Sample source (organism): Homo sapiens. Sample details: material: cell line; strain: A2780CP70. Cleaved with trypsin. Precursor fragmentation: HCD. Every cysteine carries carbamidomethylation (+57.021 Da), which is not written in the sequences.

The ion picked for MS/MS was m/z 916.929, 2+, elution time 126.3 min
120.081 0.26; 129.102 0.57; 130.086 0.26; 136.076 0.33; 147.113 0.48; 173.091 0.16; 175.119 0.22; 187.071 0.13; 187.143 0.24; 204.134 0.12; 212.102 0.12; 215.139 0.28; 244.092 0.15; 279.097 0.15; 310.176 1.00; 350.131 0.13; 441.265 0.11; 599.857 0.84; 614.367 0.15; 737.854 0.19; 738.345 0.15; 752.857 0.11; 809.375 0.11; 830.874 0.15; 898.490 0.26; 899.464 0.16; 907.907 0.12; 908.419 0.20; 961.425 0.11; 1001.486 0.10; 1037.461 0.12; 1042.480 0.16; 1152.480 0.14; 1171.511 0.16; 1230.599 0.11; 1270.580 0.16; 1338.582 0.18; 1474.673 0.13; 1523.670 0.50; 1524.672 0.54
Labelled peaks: 147.11 is y1, 310.18 is y2, 1042.48 is y8, 1474.67 is y12, 737.85 is y12²⁺, 830.87 is y14²⁺, 173.09 is b2, 1523.67 is b14, 129.10 is y1-H2O, 130.09 is y1-NH3, 212.10 is b3-H2O, 907.91 is parent-H2O²⁺, 908.42 is parent-NH3²⁺, 187.07 is internal GE, 244.09 is internal NE, 279.10 is internal DY, 350.13 is internal ADY, 120.08 is imm. F, 136.08 is imm. Y, 1524.67 is b14 isotope
Best candidate: ATGEGFVEFRNEADYK
Posterior probability: 90%
Monoisotopic mass: 1831.8377 Da | Intensity explained: 60% | Backbone bonds with an ion: 5 of 15 | Source protein: RNA-binding protein 12 (RBM12, Q9NTZ6) | Protein positions: 470-485 | Neutral mass: 1831.843 Da